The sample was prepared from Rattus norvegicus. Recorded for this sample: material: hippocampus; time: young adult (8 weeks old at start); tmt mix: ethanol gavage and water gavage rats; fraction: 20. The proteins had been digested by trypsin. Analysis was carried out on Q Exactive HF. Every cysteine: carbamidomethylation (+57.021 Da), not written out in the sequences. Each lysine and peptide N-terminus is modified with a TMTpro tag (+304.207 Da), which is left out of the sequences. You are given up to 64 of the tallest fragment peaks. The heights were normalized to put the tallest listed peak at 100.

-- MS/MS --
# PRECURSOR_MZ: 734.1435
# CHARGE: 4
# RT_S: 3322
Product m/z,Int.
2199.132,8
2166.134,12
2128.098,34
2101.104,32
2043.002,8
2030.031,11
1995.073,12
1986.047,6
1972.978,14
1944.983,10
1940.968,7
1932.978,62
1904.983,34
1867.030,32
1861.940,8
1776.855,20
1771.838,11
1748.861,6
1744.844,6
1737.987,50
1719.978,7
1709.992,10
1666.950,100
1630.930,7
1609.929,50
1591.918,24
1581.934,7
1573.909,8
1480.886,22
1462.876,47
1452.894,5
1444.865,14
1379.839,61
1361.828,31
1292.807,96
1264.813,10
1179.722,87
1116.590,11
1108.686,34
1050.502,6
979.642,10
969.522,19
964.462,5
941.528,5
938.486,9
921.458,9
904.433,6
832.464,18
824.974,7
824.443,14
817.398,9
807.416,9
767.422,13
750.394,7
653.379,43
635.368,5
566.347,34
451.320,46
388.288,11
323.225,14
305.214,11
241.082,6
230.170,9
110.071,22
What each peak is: 305.214 (whole tag) | 451.320 (y1) | 566.347 (y2) | 635.368 (y3-H2O) | 653.379 (y3) | 750.394 (y4-NH3) | 767.422 (y4) | 807.416 (y5-NH3) | 824.443 (y5) | 824.974 (b10-H2O^2) | 904.433 (y15-H2O^2) | 921.458 (y6-NH3) | 938.486 (y6) | 979.642 (b3) | 1050.502 (y7-NH3) | 1108.686 (b4) | 1179.722 (b5) | 1264.813 (a6) | 1292.807 (b6) | 1361.828 (b7-H2O) | 1379.839 (b7) | 1452.894 (a8) | 1462.876 (b8-H2O) | 1480.886 (b8) | 1581.934 (a9) | 1591.918 (b9-H2O) | 1609.929 (b9) | 1666.950 (b10) | 1709.992 (a11) | 1719.978 (b11-H2O) | 1737.987 (b11) | 1867.030 (b12)
Candidate: KLEEALSTEGAEENGNSDK
P(correct): 0.99
Other contenders: n/a
Mods: only the fixed ones
Matched intensity: 66%
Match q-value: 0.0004
Protein match: Protein phosphatase 1G (Ppm1g, F1LNI5)
Taxon: Rattus norvegicus
Order not fixed by the main ion series: K1-E3